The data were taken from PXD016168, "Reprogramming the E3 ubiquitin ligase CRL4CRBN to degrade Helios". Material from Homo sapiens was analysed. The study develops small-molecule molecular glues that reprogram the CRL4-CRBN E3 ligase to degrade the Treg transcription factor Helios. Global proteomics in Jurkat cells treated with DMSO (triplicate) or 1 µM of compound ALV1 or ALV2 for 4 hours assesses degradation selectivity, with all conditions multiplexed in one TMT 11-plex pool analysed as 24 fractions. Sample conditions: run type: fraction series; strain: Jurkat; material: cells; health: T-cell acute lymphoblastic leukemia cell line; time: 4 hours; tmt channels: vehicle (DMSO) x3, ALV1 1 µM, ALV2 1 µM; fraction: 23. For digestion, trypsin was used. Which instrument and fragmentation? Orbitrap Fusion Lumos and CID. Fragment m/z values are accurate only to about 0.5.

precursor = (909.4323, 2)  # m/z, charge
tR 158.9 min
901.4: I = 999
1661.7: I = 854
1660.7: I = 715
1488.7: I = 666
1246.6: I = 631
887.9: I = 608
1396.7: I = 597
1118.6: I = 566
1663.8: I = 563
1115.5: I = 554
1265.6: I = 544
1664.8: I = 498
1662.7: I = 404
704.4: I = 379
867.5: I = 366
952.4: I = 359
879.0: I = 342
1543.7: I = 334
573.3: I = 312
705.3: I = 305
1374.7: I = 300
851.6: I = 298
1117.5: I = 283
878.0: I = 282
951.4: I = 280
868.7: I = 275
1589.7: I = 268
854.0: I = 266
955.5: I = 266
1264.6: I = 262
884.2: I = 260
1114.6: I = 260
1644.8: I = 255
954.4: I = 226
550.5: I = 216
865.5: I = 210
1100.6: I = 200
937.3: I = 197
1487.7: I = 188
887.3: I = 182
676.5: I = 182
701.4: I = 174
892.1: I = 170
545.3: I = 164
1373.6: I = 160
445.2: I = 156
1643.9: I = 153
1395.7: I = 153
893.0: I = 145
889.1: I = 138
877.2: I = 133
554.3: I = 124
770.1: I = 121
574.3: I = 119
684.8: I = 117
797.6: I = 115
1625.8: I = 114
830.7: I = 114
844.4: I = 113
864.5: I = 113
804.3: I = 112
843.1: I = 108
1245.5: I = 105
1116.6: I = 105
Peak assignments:
  445.2 b2
  545.3 a3
  554.3 y4
  573.3 b3
  574.3 b3 M+1
  676.5 a4
  701.4 y5
  704.4 b4
  864.5 y6
  867.5 b5
  937.3 b6-NH3
  951.4 y7
  954.4 b6
  1114.6 y8
  1117.5 b7
  1245.5 y9
  1246.6 b8-H2O
  1264.6 b8
  1373.6 y10
  1395.7 b9
  1487.7 y11
  1625.8 b11-H2O
  1643.9 b11
Likeliest peptide: [TMT6plex]-TNQMYSYFMFTR
Estimated probability: 99%
Theoretical neutral mass: 1816.8480 Da | Precursor mass error: +1.2 ppm | Share of listed intensity explained: 27% | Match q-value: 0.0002 | Taxon: Homo sapiens | Precursor neutral mass: 1816.850 Da | Order not shown by the fragments: F10-T11